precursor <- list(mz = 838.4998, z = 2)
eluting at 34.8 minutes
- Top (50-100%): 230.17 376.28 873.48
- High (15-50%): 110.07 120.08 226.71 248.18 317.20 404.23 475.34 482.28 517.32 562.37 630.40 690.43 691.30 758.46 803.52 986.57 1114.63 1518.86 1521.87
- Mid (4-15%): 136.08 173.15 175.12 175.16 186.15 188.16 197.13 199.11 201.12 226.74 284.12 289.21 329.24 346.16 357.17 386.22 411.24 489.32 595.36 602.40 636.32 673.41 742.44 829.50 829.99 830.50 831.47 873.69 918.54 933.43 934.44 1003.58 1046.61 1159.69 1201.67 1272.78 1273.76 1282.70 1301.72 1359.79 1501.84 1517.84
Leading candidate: [+229.1629]-SSLLQDIQSVK[+229.1629] - very high, 99%
PTMs: a TMT 6/10/11-plex tag on the N-terminus and a TMT 6/10/11-plex tag on K11
Precursor mass error: -4.3 ppm
Protein match: Trifunctional UDP-glucose 4,6-dehydratase/UDP-4-keto-6-deoxy-D-glucose 3,5-epimerase/UDP-4-keto-L-rhamnose-reductase RHM1 (RHM1, Q9SYM5)
Residues: 422-432
Protein's organism: Arabidopsis thaliana
Precursor neutral mass: 1674.985 Da
Order not fixed by the main ion series: none
Explained peaks:
internal SL: 201.12
tag ion: 230.17
a_1: 289.21
b_1: 317.20
internal LQD: 357.17
y_1: 376.28
b_2-H2O: 386.22
b_2: 404.23
y_2: 475.34
a_3: 489.32
b_3: 517.32
y_3: 562.37
a_4: 602.40
b_4: 630.40
y_4-NH3: 673.41
y_4: 690.43
b_5: 758.46
y_5: 803.52
prec-H2O²⁺: 829.50
prec-NH3²⁺: 829.99
prec-NH3²⁺ 13C: 830.50
b_6: 873.48
y_6: 918.54
b_7: 986.57
y_7: 1046.61
b_8: 1114.63
y_8: 1159.69
b_9: 1201.67
y_9: 1272.78
b_10-H2O: 1282.70
y_10: 1359.79

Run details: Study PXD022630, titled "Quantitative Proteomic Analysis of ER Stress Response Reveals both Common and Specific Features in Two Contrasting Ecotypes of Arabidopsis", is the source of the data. Organism: Arabidopsis thaliana. Conditions of this sample: material: whole seedlings. Cleaved with trypsin. MS2 spectra: HCD, acquired on Q Exactive.